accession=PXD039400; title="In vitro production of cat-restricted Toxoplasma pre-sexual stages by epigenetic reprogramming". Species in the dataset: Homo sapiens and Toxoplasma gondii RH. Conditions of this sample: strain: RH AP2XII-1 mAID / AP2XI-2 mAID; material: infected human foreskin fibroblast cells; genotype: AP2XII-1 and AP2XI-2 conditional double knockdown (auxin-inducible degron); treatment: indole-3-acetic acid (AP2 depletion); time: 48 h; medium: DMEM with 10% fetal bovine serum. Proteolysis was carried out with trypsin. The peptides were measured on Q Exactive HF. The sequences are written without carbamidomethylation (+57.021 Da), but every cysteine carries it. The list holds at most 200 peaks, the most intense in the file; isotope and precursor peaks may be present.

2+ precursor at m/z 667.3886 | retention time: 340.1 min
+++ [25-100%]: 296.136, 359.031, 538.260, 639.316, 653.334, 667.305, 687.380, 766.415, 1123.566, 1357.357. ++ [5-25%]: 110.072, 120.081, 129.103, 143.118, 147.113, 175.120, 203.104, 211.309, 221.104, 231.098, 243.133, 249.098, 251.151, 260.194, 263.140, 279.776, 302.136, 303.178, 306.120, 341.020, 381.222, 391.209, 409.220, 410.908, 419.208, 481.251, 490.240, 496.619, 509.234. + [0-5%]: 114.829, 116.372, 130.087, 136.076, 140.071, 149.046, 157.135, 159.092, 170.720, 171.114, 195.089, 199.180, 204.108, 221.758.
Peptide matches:
1. (-17.03)-QHGLALLMNLLK (prob. 0.99)
Modifications: cyclisation to pyroglutamate on the N-terminus | Chemical formula: C61H104N16O15S | Calculated mass: 1332.7588 Da | Backbone bonds with an ion: 7 of 11 | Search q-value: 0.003 | Measured neutral mass: 1332.763 Da
Annotation: H immonium = 110.072, y1-H2O = 129.103, y1-NH3 = 130.087, y1 = 147.113, a2 = 221.104, b2 = 249.098, y2 = 260.194, b3 = 306.120, a4 = 391.209, b4 = 419.208, b9^2 = 481.251, b5 = 490.240